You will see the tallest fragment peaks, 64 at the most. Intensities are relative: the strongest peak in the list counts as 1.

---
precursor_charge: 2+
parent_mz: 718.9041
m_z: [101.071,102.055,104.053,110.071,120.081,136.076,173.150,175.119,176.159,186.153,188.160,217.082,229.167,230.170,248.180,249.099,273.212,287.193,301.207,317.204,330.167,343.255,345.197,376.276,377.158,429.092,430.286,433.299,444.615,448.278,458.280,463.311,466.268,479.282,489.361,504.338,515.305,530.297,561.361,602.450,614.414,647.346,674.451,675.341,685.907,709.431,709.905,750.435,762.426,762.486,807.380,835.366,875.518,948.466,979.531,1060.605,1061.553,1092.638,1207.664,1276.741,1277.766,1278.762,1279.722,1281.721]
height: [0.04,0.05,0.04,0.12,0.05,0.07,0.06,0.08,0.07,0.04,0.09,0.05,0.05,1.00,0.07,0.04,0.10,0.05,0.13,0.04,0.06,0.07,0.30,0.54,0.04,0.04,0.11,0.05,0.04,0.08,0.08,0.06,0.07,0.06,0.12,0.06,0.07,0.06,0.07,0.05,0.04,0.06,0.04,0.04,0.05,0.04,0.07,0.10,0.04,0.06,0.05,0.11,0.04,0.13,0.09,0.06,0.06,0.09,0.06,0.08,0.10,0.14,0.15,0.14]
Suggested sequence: [+229.1629]-DLGC[+57.0215]C[+57.0215]LLK[+229.1629]
ID confidence: very high, 99%
Alternative assignments: none
Mods: a TMT 6/10/11-plex tag on the N-terminus, carbamidomethylation on C4, carbamidomethylation on C5 and a TMT 6/10/11-plex tag on K8; Mass error: +0.2 ppm; Explained intensity: 48%; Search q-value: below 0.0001; Protein's organism: Rattus norvegicus; Precursor neutral mass: 1435.794 Da; Stretches of unproven order: none
Annotated peaks: 376.276 y1, 489.361 y2, 602.450 y3, 762.486 y4, 979.531 y6, 345.197 b1, 458.280 b2, 515.305 b3, 675.341 b4, 835.366 b5, 948.466 b6, 1061.553 b7, 317.204 a1, 430.286 a2, 647.346 a4, 709.905 p-H2O++, 230.170 whole tag

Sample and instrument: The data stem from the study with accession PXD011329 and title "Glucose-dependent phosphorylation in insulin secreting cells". The sample under study is from Rattus norvegicus. The sample: strain: INS-1E; material: cell lysate; medium: Krebs-Ringer bicarbonate HEPES buffer; multiplexed conditions: high glucose 16.7 mM and low glucose 2.5 mM at 5, 30 and 60 min. Proteolytic enzyme: trypsin. Spectrometer: LTQ Orbitrap Elite.